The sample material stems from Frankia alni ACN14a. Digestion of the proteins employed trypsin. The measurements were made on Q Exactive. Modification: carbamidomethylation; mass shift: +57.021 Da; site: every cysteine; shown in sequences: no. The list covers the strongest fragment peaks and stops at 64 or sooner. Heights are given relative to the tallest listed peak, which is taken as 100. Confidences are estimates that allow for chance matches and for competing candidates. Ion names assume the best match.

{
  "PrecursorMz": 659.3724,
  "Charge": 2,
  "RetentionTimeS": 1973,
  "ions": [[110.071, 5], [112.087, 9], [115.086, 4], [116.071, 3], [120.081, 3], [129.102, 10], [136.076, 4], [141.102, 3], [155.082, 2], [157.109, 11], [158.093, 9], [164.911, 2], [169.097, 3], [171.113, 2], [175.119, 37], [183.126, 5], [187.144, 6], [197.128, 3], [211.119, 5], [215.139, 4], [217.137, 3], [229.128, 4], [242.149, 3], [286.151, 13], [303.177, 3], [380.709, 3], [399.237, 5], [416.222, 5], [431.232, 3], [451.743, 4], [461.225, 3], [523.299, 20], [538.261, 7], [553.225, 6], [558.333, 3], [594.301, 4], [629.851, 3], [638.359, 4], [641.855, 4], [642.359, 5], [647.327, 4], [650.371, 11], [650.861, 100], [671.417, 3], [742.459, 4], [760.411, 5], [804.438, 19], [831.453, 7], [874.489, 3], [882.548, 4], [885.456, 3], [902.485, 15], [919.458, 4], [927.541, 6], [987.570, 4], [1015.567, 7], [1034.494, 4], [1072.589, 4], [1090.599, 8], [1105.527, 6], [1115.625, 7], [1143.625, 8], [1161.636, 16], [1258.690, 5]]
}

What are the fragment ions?
| m/z | ion |
|---|---|
| 175.119 | y1 +R |
| 303.177 | y3 +GA |
| 558.333 | y6 +AAL |
| 671.417 | y7 +L |
| 742.459 | y8 +A |
| 927.541 | y10 +GQ |
| 1090.599 | y11 +Y |
| 1161.636 | y12 +A |
| 647.327 | b6 |
| 760.411 | b7 +L |
| 380.709 | b7²⁺ |
| 831.453 | b8 +A |
| 416.222 | b8²⁺ |
| 902.485 | b9 +A |
| 451.743 | b9²⁺ |
| 1015.567 | b10 +L |
| 1072.589 | b11 +G |
| 1143.625 | b12 +A |
| 157.109 | y1-H2O |
| 158.093 | y1-NH3 |
| 229.128 | y2-NH3 |
| 286.151 | y3-NH3 |
| 399.237 | y4-NH3 |
| 211.119 | b2-NH3 |
| 885.456 | b9-NH3 |
| 874.489 | a9 |
| 987.570 | a10 |
| 1115.625 | a12 |
| 650.371 | p-H2O²⁺ |
| 650.861 | p-NH3²⁺ |
| 171.113 | int LG |
| 242.149 | int ALG |
| 112.087 | imm R-NH3 |
| 136.076 | imm Y |

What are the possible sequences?
RAYGQALAALGAR (99%)
Probable second peptide in the scan: ITADDPIYAQGR (2+, m/z 660.33): b2 215.139, y5 594.301, y7 804.438, y8 919.458, y9 1034.494, y10 1105.527